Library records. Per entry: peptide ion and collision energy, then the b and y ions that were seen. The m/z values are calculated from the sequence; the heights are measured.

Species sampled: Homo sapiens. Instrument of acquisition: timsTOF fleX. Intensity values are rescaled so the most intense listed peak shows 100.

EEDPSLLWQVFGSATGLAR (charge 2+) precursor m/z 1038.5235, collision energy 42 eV
359.240[75.2] y3
374.119[55.8] b3
416.262[61.1] y4
471.172[62.0] b4
517.309[70.8] y5
558.204[34.5] b5
588.346[96.5] y6
671.288[58.4] b6
675.378[49.6] y7
732.400[82.3] y8
784.372[46.9] b7
879.468[100.0] y9
970.452[57.5] b8
978.537[40.7] y10
1098.510[48.7] b9
1106.595[66.4] y11
1197.579[30.1] b10
1292.675[54.9] y12
1405.759[48.7] y13
1518.843[47.8] y14

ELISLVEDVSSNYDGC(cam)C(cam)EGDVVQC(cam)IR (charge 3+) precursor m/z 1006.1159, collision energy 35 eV
288.203[23.2] y2
338.184[26.0] y5^2
356.218[17.4] b3
443.250[47.4] b4
448.234[52.4] y3
473.742[26.8] y8^2
538.264[30.0] y9^2
556.334[56.1] b5
576.292[50.5] y4
618.279[37.6] y10^2
655.403[75.2] b6
675.361[100.0] y5
698.294[26.0] y11^2
726.805[18.9] y12^2
774.429[40.8] y6
784.319[85.8] y13^2
784.445[74.2] b7
865.850[21.1] y14^2
889.456[26.6] y7
899.472[41.1] b8
922.872[38.9] y15^2
946.477[50.5] y8
966.388[32.1] y16^2
998.540[81.1] b9
1009.904[89.7] y17^2
1059.438[20.3] y18^2
1075.520[23.7] y9
1085.573[44.2] b10
1116.951[37.6] y19^2
1172.604[28.7] b11
1181.473[51.6] y20^2
1231.007[29.0] y21^2
1235.551[29.2] y10
1286.647[20.5] b12
1287.549[19.5] y22^2
1331.065[17.9] y23^2
1395.581[11.3] y11
1449.711[18.9] b13
1564.738[2.6] b14
1567.630[11.6] y13
1621.759[5.8] b15

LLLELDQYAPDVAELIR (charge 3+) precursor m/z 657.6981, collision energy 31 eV
401.287[24.9] y3
456.761[100.0] y8^2
469.302[22.4] b4
492.280[26.7] y9^2
530.330[25.3] y4
582.386[16.4] b5
601.367[28.8] y5
697.413[29.2] b6
700.435[38.8] y6
815.462[24.9] y7
816.417[6.0] y14^2
825.472[32.7] b7
912.515[58.3] y8
983.552[27.8] y9
988.535[13.9] b8
1059.572[34.2] b9
1146.615[20.6] y10

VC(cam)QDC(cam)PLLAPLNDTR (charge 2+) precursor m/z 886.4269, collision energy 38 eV
260.106[43.9] b2
388.165[30.8] b3
391.194[30.4] y3
503.192[28.0] b4
505.237[47.7] y4
663.223[59.8] b5
715.373[100.0] y6
760.275[22.4] b6
786.410[52.3] y7
873.359[21.5] b7
899.495[32.3] y8
986.443[59.3] b8
1012.579[25.2] y9
1057.480[30.8] b9
1109.631[30.4] y10
1269.662[35.1] y11
1381.660[25.2] b12
1384.689[24.8] y12
1512.748[16.8] y13

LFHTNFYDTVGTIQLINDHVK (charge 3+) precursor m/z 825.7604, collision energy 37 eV
398.219[74.8] b3
483.772[100.0] y8^2
499.266[70.1] b4
540.314[88.8] y9^2
590.838[72.9] y10^2
612.310[37.4] y5
613.309[37.4] b5
619.349[56.1] y11^2
648.306[11.2] b11^2
725.394[52.3] y6
760.378[43.0] b6
819.402[63.6] b14^2
838.478[62.6] y7
858.452[35.5] y15^2
932.486[81.3] b16^2
966.537[65.4] y8
989.507[78.5] b17^2
1038.468[43.9] b8
1039.531[51.4] y18^2
1079.621[50.5] y9
1115.550[61.7] b19^2
1180.668[34.6] y10
1237.690[35.5] y11
1238.584[70.1] b10
1396.653[43.0] b12

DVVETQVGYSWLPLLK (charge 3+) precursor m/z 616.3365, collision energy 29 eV
373.281[57.1] y3
443.214[42.0] b4
470.334[52.7] y4
544.261[31.2] b5
583.418[60.7] y5
672.320[58.1] b6
767.419[100.0] y13^2
769.497[46.4] y6
856.529[59.8] y7
991.473[33.9] b9
1019.592[92.9] y8
1076.614[37.5] y9